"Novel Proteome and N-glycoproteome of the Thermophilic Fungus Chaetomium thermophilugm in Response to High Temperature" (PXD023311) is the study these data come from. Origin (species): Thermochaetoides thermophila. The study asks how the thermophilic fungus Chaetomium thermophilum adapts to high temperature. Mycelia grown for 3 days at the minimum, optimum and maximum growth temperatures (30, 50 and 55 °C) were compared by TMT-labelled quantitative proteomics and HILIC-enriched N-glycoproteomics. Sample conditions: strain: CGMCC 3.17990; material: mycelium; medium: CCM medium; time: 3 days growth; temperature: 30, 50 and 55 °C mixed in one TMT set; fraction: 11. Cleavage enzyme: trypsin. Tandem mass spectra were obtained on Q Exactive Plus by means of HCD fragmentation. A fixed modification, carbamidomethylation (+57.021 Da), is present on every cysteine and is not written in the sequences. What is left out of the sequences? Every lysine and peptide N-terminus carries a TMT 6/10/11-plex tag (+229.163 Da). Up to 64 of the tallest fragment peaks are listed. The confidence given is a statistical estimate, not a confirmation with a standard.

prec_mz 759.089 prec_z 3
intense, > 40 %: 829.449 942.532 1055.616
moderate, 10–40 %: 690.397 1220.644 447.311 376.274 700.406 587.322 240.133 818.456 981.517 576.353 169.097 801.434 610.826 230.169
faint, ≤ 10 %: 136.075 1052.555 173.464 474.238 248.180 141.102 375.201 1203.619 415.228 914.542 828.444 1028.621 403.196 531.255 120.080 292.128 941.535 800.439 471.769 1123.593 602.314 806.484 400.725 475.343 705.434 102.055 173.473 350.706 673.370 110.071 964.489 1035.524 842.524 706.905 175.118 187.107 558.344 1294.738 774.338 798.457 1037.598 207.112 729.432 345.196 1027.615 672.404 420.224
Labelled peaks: 376.274 (y(1)), 447.311 (y(2)), 576.353 (y(3)), 690.397 (y(4)), 818.456 (y(5)), 981.517 (y(6)), 1052.555 (y(7)), 1123.593 (y(8)), 1220.644 (y(9)), 610.826 (y(9)²⁺), 345.196 (b(1)), 474.238 (b(2)), 587.322 (b(3)), 700.406 (b(4)), 829.449 (b(5)), 942.532 (b(6)), 1055.616 (b(7)), 1294.738 (b(10)), 558.344 (y(3)-H2O), 673.370 (y(4)-NH3), 800.439 (y(5)-H2O), 801.434 (y(5)-NH3), 400.725 (y(5)-H2O²⁺), 964.489 (y(6)-NH3), 1035.524 (y(7)-NH3), 1203.619 (y(9)-NH3), 602.314 (y(9)-NH3²⁺), 1037.598 (b(7)-H2O), 914.542 (a(6)), 1027.615 (a(7)), 141.102 (internal-PA-CO), 169.097 (internal-PA), 240.133 (internal-PAA), 292.128 (internal-YQ), 403.196 (internal-PAAY), 531.255 (internal-PAAYQ), 102.055 (imm(E)), 136.075 (imm(Y)), 230.169 (whole tag)
Suggested sequence: DEIIEIIPAAYQNEAK, high
Mods: only the fixed ones | Molecular formula: C97[13C]8H169N21[15N]2O32 | Calculated mass: 2274.2513 Da | Backbone bonds with an ion: 15 of 15 | Organism: Chaetomium thermophilum | Neutral mass: 2274.245 Da | Order not shown by the fragments: none